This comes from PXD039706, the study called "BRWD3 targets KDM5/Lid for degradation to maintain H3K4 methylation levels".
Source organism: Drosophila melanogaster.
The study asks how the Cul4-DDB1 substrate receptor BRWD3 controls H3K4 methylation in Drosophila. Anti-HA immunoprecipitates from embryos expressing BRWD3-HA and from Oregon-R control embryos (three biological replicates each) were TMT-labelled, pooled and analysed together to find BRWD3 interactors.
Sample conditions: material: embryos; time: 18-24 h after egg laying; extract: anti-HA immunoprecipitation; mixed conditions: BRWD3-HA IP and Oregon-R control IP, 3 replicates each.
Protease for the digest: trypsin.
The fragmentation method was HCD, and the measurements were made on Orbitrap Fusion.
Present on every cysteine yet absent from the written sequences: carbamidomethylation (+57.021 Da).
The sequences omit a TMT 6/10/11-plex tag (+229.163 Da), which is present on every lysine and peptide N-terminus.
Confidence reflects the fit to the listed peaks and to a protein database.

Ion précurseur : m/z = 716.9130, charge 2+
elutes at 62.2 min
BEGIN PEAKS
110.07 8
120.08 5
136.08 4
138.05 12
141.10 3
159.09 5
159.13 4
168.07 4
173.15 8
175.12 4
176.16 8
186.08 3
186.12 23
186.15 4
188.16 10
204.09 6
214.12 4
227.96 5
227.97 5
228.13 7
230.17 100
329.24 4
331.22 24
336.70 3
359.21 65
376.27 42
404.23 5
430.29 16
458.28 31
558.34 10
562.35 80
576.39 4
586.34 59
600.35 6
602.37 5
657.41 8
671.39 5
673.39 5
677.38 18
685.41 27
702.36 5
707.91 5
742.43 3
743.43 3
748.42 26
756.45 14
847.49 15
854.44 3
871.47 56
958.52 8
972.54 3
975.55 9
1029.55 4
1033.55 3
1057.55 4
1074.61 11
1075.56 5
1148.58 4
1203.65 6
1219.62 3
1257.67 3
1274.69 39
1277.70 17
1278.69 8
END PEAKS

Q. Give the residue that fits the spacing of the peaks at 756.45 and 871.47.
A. Gap 115.02: aspartate (D), residue mass 115.03.

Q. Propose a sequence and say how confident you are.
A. EVQVADWK
Reliability: 99%

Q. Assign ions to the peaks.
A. imm. W at 159.09 | int. VQ at 228.13 | cleaved tag at 230.17 | a1+ at 331.22 | b1+ at 359.21 | y1+ at 376.27 | a2+ at 430.29 | b2+ at 458.28 | a3+ at 558.34 | y2+ at 562.35 | b3+ at 586.34 | a4+ at 657.41 | y3+ at 677.38 | b4+ at 685.41 | p-H2O++ at 707.91 | y4+ at 748.42 | b5+ at 756.45 | y5+ at 847.49 | b6-NH3+ at 854.44 | b6+ at 871.47 | y6-NH3+ at 958.52 | y6+ at 975.55 | a7+ at 1029.55 | b7+ at 1057.55 | y7+ at 1074.61